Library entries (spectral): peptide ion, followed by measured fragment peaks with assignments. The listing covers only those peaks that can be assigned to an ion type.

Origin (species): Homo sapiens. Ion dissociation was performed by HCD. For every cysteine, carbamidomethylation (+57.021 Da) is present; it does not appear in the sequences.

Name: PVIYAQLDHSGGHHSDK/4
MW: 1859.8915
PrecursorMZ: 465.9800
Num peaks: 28
110.073 37 immonium H
129.104 47 y1-H2O
130.088 24 y1-NH3
136.077 63 immonium Y
147.114 43 y1
169.135 100 a2
197.131 62 b2
200.105 21 internal AQ
243.621 12 y4(2+)
249.163 38 internal IY-CO
277.158 19 internal IY
310.216 15 b3
349.175 21 y3
473.281 15 b4
481.221 25 y9(2+)
486.236 15 y4
538.736 12 y10(2+)
595.276 20 y11(2+)
650.301 11 y12-H2O(2+)
650.798 23 y12-NH3(2+)
685.819 20 y13-H2O(2+)
686.318 23 y13-NH3(2+)
694.826 62 y13(2+)
737.339 12 y7
767.350 21 y14-H2O(2+)
776.358 49 y14(2+)
824.379 28 y8
961.439 19 y9
Match confidence: high, 90%

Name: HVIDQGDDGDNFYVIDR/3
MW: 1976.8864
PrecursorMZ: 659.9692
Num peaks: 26
110.071 7 immonium H
120.081 34 immonium F
136.076 23 immonium Y
173.054 3 internal GD
175.119 28 y1
209.138 16 a2
237.134 24 b2
290.144 13 y2
332.207 15 b3-H2O
350.217 15 b3
403.230 43 y3
465.242 18 b4
502.298 72 y4
593.299 20 b5
650.318 11 b6
657.273 7 b12(2+)
657.773 7 b12(2+)+i
665.360 100 y5
765.349 8 b7
812.421 21 y6
880.372 7 b8
909.443 5 y7-NH3
926.470 16 y7
1052.427 14 b10
1166.470 28 b11
1313.555 7 b12
Match confidence: very high, 99%

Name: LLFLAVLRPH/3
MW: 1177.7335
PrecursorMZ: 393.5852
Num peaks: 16
120.081 52 immonium F
156.077 3 y1
199.180 34 a2
227.176 5 b2
233.165 49 internal LF-CO
235.118 4 y2-H2O
253.130 6 y2
261.160 35 internal LF
270.192 4 internal LR
332.198 7 internal FLA
409.227 3 y3
440.296 4 internal AVLR
522.312 32 y4
621.384 29 y5
692.421 100 y6
805.503 21 y7
Match confidence: very high, 99%